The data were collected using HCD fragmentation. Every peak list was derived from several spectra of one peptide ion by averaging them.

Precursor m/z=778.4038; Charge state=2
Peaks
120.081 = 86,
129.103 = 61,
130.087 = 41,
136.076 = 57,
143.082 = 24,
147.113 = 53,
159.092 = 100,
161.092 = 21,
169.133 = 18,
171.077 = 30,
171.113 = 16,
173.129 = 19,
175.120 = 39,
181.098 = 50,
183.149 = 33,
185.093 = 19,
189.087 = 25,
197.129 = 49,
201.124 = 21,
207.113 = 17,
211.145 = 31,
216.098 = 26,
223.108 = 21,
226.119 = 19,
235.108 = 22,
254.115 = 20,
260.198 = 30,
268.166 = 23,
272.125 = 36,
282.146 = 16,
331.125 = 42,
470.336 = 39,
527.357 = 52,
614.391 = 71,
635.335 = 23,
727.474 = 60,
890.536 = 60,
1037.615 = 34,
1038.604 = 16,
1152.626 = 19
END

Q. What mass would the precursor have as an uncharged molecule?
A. By the relation M = (m/z − 1.00728) × 2, M is 1554.793 Da.

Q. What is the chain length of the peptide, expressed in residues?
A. Residue count: 14.

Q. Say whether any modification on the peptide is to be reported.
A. No, there is none to report.

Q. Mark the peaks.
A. 147.113: y1 +K, 260.198: y2 +I, 470.336: y4 +PL, 527.357: y5 +G, 614.391: y6 +S, 727.474: y7 +L, 890.536: y8 +Y, 1037.615: y9 +F, 1152.626: y10 +D, 189.087: b2 +ST, 129.103: y1-18, 130.087: y1-17, 171.077: b2-18, 272.125: b3-18, 161.092: a2, 173.129: int LS-28, 183.149: int PL-28, 201.124: int LS, 211.145: int PL, 216.098: int TN, 268.166: int GPL, 331.125: int TND, 120.081: imm. F, 136.076: imm. Y, 1038.604: y9 iso1

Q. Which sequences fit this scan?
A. STTNDFYLSGPLIK, probability 99%

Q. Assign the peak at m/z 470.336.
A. The peak at m/z 470.336 comes from y4, that is, the last 4 residues (PLIK), charge 1+.